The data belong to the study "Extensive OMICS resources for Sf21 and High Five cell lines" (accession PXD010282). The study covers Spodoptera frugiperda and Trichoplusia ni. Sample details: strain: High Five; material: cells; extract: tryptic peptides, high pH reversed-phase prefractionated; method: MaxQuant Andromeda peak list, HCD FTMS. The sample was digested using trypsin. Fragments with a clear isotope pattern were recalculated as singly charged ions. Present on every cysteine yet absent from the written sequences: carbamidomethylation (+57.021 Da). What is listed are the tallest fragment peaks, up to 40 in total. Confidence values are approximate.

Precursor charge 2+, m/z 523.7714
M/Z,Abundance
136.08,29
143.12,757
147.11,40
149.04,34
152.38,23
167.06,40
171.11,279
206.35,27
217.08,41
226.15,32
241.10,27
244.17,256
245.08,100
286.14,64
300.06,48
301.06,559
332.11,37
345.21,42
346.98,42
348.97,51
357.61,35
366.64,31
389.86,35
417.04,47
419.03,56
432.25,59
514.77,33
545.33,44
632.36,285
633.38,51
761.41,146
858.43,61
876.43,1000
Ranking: {"GLDESISTPK": "99%"}
Formula: C44H75N11O18; Error: -0.9 ppm; Share of listed intensity explained: 74%; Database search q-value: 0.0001; Source protein: Protein ELYS isoform X1 (LOC113497343, A0A7E5VWF4); Taxon: Trichoplusia ni; Order not shown by the fragments: G1-L2
Identified fragments: 143.12 (a2), 147.11 (y1), 171.11 (b2), 217.08 (int ES), 226.15 (y2-H2O), 244.17 (y2), 245.08 (int DE), 286.14 (b3), 332.11 (int DES), 345.21 (y3), 432.25 (y4), 514.77 (precursor-H2O^2), 545.33 (y5), 632.36 (y6), 761.41 (y7), 858.43 (y8-H2O), 876.43 (y8)